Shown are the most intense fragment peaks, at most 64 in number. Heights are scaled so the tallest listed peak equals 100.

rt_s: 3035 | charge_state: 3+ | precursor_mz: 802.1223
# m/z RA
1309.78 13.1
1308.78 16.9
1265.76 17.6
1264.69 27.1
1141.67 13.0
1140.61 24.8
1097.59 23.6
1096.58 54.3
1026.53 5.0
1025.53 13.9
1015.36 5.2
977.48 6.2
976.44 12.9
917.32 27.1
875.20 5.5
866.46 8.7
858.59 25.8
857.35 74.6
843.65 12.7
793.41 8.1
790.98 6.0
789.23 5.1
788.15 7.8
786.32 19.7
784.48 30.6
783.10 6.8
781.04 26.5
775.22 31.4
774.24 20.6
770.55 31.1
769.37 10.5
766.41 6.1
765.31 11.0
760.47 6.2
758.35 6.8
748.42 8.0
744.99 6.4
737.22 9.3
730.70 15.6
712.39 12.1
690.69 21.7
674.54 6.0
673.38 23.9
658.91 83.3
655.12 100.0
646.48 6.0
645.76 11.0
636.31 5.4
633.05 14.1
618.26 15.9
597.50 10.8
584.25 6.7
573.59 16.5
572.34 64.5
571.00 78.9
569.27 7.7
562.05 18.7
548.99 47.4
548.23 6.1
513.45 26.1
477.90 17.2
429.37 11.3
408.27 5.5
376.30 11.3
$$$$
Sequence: [+229.1629]-SETAPAAPAAPAPAEK[+42.0106]TPVK[+229.1629] (confidence 0.99)
Calculated monoisotopic mass: 2403.3415 Da | Explained intensity: 58% | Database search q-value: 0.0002 | Protein match: Histone H1.4 (H1-4, P10412) | Location: 2-21 | Neutral mass: 2403.345 Da
Matched peaks: 376.30 y1; 429.37 b7^2+; 548.99 b10^2+; 571.00 y8^2+; 572.34 y3; 597.50 b11^2+; 618.26 b4; 633.05 b12^2+; 655.12 y10^2+; 673.38 y4; 674.54 y4 isotope; 690.69 y11^2+ or y19-H2O^3+; 758.35 a6; 786.32 b6; 857.35 b7; 866.46 b16^2+; 917.32 b17^2+; 1025.53 b9; 1096.58 b10; 1097.59 b10 isotope; 1140.61 y8; 1141.67 y8 isotope; 1264.69 b12; 1265.76 b12 isotope; 1308.78 y10; 1309.78 y10 isotope

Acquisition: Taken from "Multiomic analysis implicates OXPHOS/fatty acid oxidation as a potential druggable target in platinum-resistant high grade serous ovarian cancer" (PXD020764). Sample: Homo sapiens. Sample conditions: material: cells; health: high grade serous ovarian cancer; extract: acetyl-lysine peptide enrichment (acetylome); multiplexed conditions: cell line pairs (platinum-sensitive and resistant), carboplatin 8 h, 24 h or vehicle, plus bridge channel. Proteolysis: trypsin. Instrument: Orbitrap Fusion, CID. The fragment scans are low resolution (about ±0.5 m/z).